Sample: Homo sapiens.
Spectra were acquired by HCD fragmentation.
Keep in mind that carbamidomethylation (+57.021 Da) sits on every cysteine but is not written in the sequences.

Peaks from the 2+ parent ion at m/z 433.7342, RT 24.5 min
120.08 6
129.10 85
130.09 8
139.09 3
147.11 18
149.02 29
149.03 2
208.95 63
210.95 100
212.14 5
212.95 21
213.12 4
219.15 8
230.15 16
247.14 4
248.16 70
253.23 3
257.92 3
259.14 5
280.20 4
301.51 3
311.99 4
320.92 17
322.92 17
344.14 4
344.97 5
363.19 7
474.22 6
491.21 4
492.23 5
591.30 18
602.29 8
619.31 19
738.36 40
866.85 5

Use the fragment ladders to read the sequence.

From precursor m/z 433.7342 and charge 2+, the neutral mass comes to 865.454 Da.

y fragments, read from the C-terminus, starting with one water and one proton (19.018):
y1 147.11: +128.09 = K
y2 248.16: +101.05 = T
y3 363.19: +115.03 = D
y4 492.23: +129.04 = E
y5 591.30: +99.07 = V
y6 738.36: +147.06 = F
From the end of the y ladder to the whole peptide (MH+): 128.10 = K

Answer: the peptide is KFVEDTK, with calculated mass 865.455 Da.

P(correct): 99%
Marked peaks:
* 147.11 = y1+
* 248.16 = y2+
* 363.19 = y3+
* 492.23 = y4+
* 591.30 = y5+
* 738.36 = y6+
* 619.31 = b5+
* 129.10 = y1-H2O+
* 130.09 = y1-NH3+
* 230.15 = y2-H2O+
* 474.22 = y4-H2O+
* 259.14 = b2-NH3+
* 344.14 = internal VED
* 491.21 = internal FVED
* 120.08 = imm. F